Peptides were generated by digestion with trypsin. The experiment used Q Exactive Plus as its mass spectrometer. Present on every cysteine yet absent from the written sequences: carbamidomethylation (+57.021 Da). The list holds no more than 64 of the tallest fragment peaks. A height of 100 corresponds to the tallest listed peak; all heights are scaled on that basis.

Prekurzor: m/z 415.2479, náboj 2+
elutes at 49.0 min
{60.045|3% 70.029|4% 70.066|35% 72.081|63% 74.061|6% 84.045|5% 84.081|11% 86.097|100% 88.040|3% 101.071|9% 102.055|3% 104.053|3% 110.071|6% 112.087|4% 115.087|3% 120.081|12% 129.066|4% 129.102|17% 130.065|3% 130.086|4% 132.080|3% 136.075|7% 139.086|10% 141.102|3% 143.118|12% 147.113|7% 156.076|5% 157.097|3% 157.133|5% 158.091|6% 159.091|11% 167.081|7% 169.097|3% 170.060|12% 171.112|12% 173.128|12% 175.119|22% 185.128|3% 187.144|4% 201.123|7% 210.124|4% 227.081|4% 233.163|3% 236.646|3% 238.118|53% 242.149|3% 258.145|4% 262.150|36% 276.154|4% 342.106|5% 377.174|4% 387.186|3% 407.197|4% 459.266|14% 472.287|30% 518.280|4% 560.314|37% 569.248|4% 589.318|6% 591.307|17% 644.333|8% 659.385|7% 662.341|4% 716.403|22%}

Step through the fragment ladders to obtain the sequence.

The precursor m/z of 415.2479 at charge 2+ translates to a neutral mass of 828.481 Da.

In the y series, reading runs from the C-terminus and begins at water plus a proton (19.018):
y1 175.119: +156.101 = R
y 459.266: +284.147 = a gap, perhaps F + H, or Q + R
y 560.314: +101.048 = T
y 659.385: +99.071 = V
y 716.403: +57.018 = G
Going from the last y ion to the whole peptide (MH+): 113.09 = L/I

Reading, N- to C-terminus: LGVT<gap 284.147>R (unresolved stretches are given as masses). Any L could be I.

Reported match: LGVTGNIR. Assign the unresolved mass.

- GNI: calculated 284.148, observed 284.147
Peptide mass: 828.482 Da (calculated).

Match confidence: 99%
Interpreted peaks:
mz,ion
86.097,imm. L/I
72.081,imm. V
560.314,y5
716.403,y7
175.119,y1
129.102,internal GV-CO
459.266,y4
143.118,a2
171.112,b2
173.128,internal VT-CO
659.385,y6
201.123,internal VT
74.061,imm. T
158.091,y1-NH3
112.087,imm. R-NH3
258.145,internal GVT
157.097,internal GV